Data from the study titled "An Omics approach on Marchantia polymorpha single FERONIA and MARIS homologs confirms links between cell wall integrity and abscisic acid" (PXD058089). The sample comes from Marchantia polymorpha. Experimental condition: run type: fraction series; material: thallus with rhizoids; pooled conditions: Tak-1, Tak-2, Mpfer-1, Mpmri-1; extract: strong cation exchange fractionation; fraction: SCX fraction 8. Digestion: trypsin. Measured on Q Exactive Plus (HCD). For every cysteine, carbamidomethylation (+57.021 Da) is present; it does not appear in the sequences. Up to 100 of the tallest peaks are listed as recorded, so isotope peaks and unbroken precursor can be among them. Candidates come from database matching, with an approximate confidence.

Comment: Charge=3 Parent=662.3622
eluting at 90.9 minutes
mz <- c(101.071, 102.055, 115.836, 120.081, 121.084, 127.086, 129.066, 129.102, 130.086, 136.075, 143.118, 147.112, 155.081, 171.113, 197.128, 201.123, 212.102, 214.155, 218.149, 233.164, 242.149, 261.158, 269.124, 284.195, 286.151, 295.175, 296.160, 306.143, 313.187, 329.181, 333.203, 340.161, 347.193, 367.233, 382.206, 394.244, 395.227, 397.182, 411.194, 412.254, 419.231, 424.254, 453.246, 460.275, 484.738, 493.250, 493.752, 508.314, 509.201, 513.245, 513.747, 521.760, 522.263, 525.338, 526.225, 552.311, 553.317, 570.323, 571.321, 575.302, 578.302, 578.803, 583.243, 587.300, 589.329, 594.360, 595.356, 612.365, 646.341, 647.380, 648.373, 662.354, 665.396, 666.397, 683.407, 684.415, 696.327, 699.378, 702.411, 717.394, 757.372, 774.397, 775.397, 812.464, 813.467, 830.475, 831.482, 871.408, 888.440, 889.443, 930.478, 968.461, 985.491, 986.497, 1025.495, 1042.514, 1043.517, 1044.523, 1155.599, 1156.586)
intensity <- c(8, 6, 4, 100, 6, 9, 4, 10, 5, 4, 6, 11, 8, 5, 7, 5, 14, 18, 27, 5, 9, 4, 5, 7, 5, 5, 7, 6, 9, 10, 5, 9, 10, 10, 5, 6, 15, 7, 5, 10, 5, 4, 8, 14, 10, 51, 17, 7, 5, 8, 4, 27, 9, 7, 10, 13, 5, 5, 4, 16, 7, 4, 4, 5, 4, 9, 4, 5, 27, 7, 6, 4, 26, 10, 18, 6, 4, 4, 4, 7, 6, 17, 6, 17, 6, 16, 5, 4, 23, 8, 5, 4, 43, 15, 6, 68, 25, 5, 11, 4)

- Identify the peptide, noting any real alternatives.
  QIAVLSAFLGPNQADIEAK
ID confidence: 0.99

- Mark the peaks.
  120.081,Imm-F
1042.514,y10
493.250,y9^2
985.491,y9
218.149,y2
521.760,y10^2
646.341,y6
665.396,b7-H2O
1043.517,y10+i
888.440,y8
683.407,b7
214.155,a2
812.464,b8-H2O
493.752,y9^2+i
774.397,y7
830.475,b8
575.302,y5
395.227,b4-NH3
986.497,y9+i
460.275,y4
212.102,int(PN)
147.112,y1
1155.599,y11
412.254,b4
666.397,b7-H2O+i
484.738,y9-NH3^2
526.225,int(PNQAD)
347.193,y3
129.102,y1-H2O
329.181,y3-H2O
522.263,y10^2+i
242.149,b2
127.086,int(GP-CO)
594.360,b6-H2O
313.187,b3
340.161,int(PNQ)
513.245,y10-NH3^2
155.081,int(GP)
889.443,y8+i
101.071,a1
296.160,b3-NH3
578.302,y11^2
525.338,b5
397.182,int(GPNQ)
284.195,int(IAV)
508.314,b5-NH3
306.143,int(SAF)
1025.495,y10-NH3
102.055,Imm-E
121.084,Imm-F+i
813.467,b8-H2O+i
684.415,b7+i
394.244,b4-H2O
775.397,y7+i
757.372,y7-NH3
143.118,int(AV-CO)
130.086,y1-NH3
1044.523,y10+2i
171.113,int(AV)
269.124,int(GPN)
295.175,b3-H2O
831.482,b8+i
419.231,int(LSAF)
411.194,int(PNQA)
201.123,y2-NH3
233.164,int(FL-CO)
612.365,b6
382.206,int(LGPN)
871.408,y8-NH3
578.803,y11^2+i
513.747,y10-NH3^2+i
261.158,int(FL)
968.461,y9-NH3

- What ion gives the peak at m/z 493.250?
  At m/z 493.250 the ion is y9^2, which denotes the last 9 residues (PNQADIEAK), charge 2+.

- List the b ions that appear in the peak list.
  b2, b3, b4, b5, b6, b7 and b8.

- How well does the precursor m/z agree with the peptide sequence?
  theoretical_mz=662.3616; error=+0.9 ppm.

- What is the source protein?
  Plant heme peroxidase family profile domain-containing protein (AXG93_154s1120, A0A176VI51), residues 271 to 289 (other genes whose proteins hold it: 1).